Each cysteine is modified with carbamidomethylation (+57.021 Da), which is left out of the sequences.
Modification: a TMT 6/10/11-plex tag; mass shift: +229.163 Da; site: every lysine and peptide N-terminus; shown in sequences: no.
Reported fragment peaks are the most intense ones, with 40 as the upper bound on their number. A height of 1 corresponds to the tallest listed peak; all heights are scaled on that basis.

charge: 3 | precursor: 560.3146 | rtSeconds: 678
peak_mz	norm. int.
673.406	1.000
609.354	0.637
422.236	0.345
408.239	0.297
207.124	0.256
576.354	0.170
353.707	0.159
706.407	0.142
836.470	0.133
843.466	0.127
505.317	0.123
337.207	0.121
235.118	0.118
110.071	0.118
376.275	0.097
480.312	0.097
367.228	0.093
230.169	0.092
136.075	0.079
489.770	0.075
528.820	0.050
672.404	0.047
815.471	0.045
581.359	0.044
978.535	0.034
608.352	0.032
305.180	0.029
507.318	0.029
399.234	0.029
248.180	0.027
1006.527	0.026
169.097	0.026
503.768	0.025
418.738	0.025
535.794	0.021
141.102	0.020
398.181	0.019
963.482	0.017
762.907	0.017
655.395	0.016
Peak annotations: 376.28: y1 | 505.32: y2 | 576.35: y3 | 673.41: y4 | 337.21: y4++ | 836.47: y5 | 418.74: y5++ | 535.79: y7++ | 367.23: b1 | 480.31: b2 | 609.35: b3 | 305.18: b3++ | 706.41: b4 | 353.71: b4++ | 843.47: b5 | 422.24: b5++ | 1006.53: b6 | 503.77: b6++ | 655.40: y4-H2O | 581.36: a3 | 815.47: a5 | 978.54: a6 | 141.10: PA-CO internal | 169.10: PA internal | 207.12: PH-CO internal | 235.12: PH internal | 398.18: PHY internal | 110.07: imm H | 136.08: imm Y | 230.17: whole tag
Proposed peptide: HLEPHYPAEK
How sure: 0.99
PTMs: only the fixed ones; Explained intensity: 87%; Bonds covered: 9 of 9; Source protein: 2-methylcitrate dehydratase-like protein (CTHT_0013170, G0S1D1); Protein positions: 522-531; Residues whose order the peaks leave open: none

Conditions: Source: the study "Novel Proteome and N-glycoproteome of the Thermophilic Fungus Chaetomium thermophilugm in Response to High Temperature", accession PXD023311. Species of origin: Thermochaetoides thermophila. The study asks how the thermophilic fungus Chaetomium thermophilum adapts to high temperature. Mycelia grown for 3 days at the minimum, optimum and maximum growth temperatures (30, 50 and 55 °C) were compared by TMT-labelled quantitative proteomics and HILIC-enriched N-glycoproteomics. Conditions of this sample: strain: CGMCC 3.17990; material: mycelium; medium: CCM medium; time: 3 days growth; temperature: 30, 50 and 55 °C mixed in one TMT set; fraction: 14. The proteins had been digested by trypsin. Fragmentation by HCD; spectra measured on Q Exactive Plus.